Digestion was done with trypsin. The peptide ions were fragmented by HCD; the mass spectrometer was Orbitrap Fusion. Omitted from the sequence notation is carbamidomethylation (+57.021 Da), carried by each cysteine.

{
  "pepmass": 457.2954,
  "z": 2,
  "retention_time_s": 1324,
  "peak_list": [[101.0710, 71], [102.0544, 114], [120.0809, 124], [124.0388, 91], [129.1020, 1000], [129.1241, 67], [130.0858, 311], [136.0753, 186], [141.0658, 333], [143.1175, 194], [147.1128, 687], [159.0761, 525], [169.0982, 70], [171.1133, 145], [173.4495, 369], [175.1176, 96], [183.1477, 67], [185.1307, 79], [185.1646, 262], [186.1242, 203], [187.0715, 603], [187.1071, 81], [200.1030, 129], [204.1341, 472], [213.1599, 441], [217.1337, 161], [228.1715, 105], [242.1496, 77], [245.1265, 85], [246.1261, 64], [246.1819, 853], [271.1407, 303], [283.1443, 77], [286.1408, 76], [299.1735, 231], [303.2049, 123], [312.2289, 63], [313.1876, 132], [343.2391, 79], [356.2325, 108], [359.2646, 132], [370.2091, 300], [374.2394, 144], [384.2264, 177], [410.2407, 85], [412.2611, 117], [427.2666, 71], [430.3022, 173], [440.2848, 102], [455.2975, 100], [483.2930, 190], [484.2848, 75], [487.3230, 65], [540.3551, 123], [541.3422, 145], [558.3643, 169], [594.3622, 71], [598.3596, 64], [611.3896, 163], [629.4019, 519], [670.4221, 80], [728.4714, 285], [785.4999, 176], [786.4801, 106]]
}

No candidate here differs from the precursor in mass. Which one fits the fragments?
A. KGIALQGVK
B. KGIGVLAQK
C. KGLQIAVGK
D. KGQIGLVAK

Answer: C (KGLQIAVGK). Totals of matched b and y ions: 7 for A, 7 for B, 11 for C and 8 for D.

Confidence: 0.99
Assigned peaks:
y1-H2O: 129.1020
y1: 147.1128
y2: 204.1341
y1-NH3: 130.0858
y7: 728.4714
internal-GLQ: 299.1735
b2: 186.1242
y8: 785.4999
b6: 611.3896
y4: 374.2394
internal-QIA: 313.1876
b5: 540.3551
y3: 303.2049
y4-H2O: 356.2325
b4-NH3: 410.2407
y2-NH3: 187.1071
imm(Q): 101.0710
b4: 427.2666
b6-NH3: 594.3622
b2-NH3: 169.0982
y5: 487.3230
y6-NH3: 598.3596